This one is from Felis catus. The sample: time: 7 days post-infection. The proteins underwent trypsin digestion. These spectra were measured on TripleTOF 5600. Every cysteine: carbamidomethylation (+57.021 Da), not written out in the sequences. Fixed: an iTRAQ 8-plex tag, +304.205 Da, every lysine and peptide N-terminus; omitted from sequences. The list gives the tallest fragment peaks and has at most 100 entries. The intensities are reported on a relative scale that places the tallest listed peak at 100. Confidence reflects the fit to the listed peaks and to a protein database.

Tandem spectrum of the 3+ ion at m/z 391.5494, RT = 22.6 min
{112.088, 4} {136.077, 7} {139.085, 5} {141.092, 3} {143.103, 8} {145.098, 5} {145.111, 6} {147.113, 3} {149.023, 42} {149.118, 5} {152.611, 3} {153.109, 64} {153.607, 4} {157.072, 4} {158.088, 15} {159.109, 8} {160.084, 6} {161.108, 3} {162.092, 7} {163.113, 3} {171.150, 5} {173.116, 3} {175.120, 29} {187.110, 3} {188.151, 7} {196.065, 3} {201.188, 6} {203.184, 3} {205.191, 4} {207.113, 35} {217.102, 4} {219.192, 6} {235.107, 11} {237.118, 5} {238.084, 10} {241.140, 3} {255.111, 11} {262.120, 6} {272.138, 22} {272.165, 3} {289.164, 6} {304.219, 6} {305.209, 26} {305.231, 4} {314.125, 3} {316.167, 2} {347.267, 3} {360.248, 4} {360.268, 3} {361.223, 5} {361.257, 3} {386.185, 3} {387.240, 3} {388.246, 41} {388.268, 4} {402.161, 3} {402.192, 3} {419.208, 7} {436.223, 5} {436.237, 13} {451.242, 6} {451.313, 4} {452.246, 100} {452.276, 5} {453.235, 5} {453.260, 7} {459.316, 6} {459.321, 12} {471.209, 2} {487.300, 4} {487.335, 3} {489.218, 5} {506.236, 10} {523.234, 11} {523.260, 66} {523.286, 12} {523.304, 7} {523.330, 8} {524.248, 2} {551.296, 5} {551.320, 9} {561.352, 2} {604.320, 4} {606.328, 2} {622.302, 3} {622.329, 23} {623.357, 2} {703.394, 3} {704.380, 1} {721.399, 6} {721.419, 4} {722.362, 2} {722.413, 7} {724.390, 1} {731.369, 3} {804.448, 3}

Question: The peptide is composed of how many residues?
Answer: 7 residues in total.

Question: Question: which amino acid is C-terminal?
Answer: Arginine, written R.

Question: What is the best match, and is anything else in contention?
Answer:
1. M(ox)VVSFNR 0.99

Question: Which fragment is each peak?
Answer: 112.088 [imm R-NH3] | 175.120 [y1+] | 241.140 [y6+++] | 272.138 [y2-NH3+] | 289.164 [y2+] | 419.208 [y3-NH3+] | 436.237 [y3+] | 452.246 [b1+] | 506.236 [y4-NH3+] | 523.260 [y4+] | 523.330 [a2+] | 551.320 [b2+] | 604.320 [y5-H2O+] | 622.329 [y5+] | 703.394 [y6-H2O+] | 704.380 [y6-NH3+] | 721.399 [y6+]